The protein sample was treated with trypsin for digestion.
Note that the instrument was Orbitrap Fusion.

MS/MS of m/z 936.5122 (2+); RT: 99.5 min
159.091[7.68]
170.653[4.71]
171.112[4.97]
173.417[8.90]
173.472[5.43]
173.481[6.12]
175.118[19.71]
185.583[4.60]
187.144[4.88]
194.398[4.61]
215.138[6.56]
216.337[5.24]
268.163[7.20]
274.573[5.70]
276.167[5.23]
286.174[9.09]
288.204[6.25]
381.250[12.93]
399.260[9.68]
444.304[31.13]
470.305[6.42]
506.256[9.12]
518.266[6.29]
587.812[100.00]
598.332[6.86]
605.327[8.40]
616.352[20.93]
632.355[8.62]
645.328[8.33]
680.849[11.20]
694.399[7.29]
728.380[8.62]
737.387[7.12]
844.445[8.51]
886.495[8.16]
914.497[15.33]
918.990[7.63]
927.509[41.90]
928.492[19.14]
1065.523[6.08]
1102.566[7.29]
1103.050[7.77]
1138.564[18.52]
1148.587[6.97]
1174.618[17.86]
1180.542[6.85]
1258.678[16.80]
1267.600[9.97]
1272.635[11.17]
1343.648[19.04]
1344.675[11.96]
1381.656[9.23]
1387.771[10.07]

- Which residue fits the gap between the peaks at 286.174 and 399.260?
  A gap of 113.086 fits leucine or isoleucine (L/I), residue mass 113.084.

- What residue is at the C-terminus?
  Arginine (R).

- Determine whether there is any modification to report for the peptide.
  None to report.

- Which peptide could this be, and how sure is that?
    LATIIADTQTVEGDLRR (prob. 0.99)

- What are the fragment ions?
  - 175.118: y1 +R
- 444.304: y3 +LR
- 616.352: y5 +GD
- 1174.618: y10
- 587.812: y10++
- 645.328: y11++ +D
- 680.849: y12++ +A
- 737.387: y13++ +I
- 844.445: y15++ +TI
- 286.174: b3 +LAT
- 399.260: b4 +I
- 927.509: b9
- 598.332: y5-H2O
- 728.380: y6-NH3
- 928.492: y8-NH3
- 1272.635: y11-NH3
- 1343.648: y12-NH3
- 268.163: b3-H2O
- 381.250: b4-H2O
- 187.144: int TI-CO
- 215.138: int TI

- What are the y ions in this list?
  y1, y3, y5, y10, y11, y12, y13 and y15.

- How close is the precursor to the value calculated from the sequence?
  The theoretical m/z is 936.5129, which gives an error of -0.7 ppm.

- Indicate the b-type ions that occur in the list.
  b3, b4 and b9.